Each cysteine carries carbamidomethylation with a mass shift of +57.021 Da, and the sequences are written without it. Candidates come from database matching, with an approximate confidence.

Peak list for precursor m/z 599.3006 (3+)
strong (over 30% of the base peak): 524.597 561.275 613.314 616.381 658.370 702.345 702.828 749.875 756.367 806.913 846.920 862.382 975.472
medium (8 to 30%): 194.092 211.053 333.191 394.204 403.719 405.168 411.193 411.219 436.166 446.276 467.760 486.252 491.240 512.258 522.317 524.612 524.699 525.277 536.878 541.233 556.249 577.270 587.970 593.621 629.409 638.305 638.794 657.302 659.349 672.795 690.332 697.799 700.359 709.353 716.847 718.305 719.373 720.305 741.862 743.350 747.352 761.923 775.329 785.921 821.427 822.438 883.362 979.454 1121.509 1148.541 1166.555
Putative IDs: not identified
Neutral mass: 1794.880 Da

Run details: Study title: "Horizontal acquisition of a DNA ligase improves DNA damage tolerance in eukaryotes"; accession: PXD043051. Sample species: Adineta vaga. Sample details: material: whole animal soluble protein extract. Enzyme used for proteolysis: trypsin. The spectra were recorded on timsTOF Pro.